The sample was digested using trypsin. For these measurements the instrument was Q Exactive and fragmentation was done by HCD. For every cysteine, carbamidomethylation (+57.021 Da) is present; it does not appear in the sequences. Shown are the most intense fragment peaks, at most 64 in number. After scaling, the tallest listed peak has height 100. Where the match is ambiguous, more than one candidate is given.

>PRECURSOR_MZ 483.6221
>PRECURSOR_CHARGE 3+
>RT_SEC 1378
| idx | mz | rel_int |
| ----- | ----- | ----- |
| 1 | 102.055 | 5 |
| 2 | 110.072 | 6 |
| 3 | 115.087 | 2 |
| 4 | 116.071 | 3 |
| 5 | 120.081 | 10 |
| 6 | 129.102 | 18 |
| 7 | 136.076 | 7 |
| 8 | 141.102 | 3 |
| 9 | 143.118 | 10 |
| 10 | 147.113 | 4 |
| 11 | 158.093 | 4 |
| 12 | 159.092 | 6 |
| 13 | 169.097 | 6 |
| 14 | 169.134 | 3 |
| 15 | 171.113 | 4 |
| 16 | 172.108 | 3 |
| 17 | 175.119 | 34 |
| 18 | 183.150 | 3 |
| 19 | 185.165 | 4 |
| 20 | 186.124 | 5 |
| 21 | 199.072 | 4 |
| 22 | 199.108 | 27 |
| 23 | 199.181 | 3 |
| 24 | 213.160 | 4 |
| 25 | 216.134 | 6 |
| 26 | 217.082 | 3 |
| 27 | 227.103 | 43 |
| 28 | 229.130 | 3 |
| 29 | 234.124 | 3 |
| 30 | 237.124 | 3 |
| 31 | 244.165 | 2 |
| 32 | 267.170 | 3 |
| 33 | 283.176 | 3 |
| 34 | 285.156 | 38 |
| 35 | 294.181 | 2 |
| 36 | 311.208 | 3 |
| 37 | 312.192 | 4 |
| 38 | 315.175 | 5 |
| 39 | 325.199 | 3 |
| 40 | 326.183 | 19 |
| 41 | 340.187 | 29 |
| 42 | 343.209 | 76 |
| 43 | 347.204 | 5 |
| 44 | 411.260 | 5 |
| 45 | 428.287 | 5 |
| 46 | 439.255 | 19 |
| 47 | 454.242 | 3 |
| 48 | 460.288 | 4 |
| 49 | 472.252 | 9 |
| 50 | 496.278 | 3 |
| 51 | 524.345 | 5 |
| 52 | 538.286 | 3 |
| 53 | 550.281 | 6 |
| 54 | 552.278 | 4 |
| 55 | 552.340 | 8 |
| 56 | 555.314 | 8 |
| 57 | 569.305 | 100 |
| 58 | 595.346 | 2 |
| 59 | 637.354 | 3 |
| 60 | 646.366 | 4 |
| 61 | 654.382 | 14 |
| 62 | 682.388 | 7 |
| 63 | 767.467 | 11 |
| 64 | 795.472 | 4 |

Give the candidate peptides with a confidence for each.
SKPEIVLLPEPAR (prob. 98%)

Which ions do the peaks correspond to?
569.305 [y5] | 343.209 [y3] | 227.103 [internal PE] | 285.156 [y5++] | 175.119 [y1] | 340.187 [internal PEI] | 199.108 [b2-NH3] | 326.183 [y3-NH3] | 439.255 [internal PEIV] | 654.382 [b6] | 767.467 [b7] | 472.252 [y4] | 555.314 [b5] | 552.340 [internal PEIVL] | 682.388 [y6] | 216.134 [b2] | 169.097 [internal PA] | 102.055 [imm(E)] | 213.160 [internal IV] | 795.472 [y7] | 158.093 [y1-NH3] | 552.278 [y5-NH3] | 185.165 [internal IV-CO] | 172.108 [y3++] | 229.130 [y2-NH3] | 325.199 [y3-H2O] | 538.286 [b5-NH3] | 637.354 [b6-NH3] | 454.242 [y4-H2O] | 141.102 [internal PA-CO]

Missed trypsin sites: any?
None present.

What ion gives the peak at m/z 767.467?
Ion: b7. m/z: 767.467. Corresponds to the first 7 residues (SKPEIVL), charge 1+.

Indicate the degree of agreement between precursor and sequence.
Using the theoretical m/z of 483.6206, one obtains an error of +3.2 ppm.